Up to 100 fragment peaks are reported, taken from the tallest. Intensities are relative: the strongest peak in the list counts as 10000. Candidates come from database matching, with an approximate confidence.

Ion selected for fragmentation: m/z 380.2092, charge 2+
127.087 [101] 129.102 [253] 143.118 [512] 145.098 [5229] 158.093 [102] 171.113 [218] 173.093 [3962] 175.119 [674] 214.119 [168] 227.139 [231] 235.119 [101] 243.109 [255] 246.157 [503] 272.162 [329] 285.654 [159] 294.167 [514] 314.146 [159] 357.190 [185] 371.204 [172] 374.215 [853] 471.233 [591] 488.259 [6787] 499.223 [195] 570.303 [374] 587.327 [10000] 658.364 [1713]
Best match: TAVNQAR (0.99)
Modifications: none; Error: +0.5 ppm; Matched intensity: 97%; From protein: Rho-related GTP-binding protein RhoH (RHOH, Q15669); Position in protein: 169-175; Observed mass: 758.404 Da
Peak labels: 587.327 = y5 | 488.259 = y4 | 145.098 = a2 | 173.093 = b2 | 658.364 = y6 | 374.215 = y3 | 175.119 = y1 | 471.233 = y4-NH3 | 294.167 = y5(2+) | 143.118 = internal-AV-CO | 246.157 = y2 | 570.303 = y5-NH3 | 272.162 = b3 | 243.109 = internal-NQ | 171.113 = internal-AV | 357.190 = y3-NH3 | 371.204 = precursor-H2O(2+) | 214.119 = internal-VN | 285.654 = y5-NH3(2+) | 314.146 = internal-NQA | 158.093 = y1-NH3

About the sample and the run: Species of origin: Homo sapiens. The proteins were cleaved with trypsin. The data were collected using HCD fragmentation.